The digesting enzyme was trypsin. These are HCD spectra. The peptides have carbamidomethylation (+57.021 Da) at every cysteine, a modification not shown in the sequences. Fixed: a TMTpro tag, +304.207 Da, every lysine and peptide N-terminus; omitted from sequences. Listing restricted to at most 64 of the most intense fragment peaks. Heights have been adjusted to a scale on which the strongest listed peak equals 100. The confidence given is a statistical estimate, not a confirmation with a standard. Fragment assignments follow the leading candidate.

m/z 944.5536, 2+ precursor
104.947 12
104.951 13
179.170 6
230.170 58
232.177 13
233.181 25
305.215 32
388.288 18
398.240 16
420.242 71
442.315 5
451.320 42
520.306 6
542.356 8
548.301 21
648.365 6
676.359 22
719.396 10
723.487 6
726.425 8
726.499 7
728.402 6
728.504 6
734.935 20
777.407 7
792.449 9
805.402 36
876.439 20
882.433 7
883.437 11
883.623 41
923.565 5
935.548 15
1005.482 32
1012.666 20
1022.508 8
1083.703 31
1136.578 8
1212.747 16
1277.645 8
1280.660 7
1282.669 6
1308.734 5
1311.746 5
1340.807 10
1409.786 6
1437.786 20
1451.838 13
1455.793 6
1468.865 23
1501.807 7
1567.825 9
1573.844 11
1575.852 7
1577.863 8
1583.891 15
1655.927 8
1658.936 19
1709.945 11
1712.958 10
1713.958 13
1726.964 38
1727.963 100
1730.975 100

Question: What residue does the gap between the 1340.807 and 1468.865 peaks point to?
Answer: Measured gap 128.058 versus residue mass 128.059: a match to glutamine (Q).

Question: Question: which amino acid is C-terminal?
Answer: Lysine (K).

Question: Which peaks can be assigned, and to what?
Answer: cleaved tag 305.215, b1 420.242, y1 451.320, a2 520.306, y4(2+) 542.356, b2 548.301, a3 648.365, b3 676.359, b7(2+) 719.396, y7-NH3(2+) 726.425, y7(2+) 734.935, a4 777.407, b4 805.402, b5 876.439, y2 883.623, precursor-H2O(2+) 935.548, b6 1005.482, y3 1012.666, y4 1083.703, y5 1212.747, y6 1340.807, a7 1409.786, b7 1437.786, y7-NH3 1451.838, y7 1468.865

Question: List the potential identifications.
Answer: DQQEAEKK
Reliability: 99%

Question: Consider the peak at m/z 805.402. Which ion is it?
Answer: Assignment for m/z 805.402: b4, i.e. the first 4 residues (DQQE), charge 1+.

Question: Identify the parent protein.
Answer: Cytoplasmic dynein 1 heavy chain 1 (DYNC1H1, Q14204, Homo sapiens), residues 3246 to 3253.

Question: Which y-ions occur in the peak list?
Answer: y1, y2, y3, y4, y5, y6 and y7.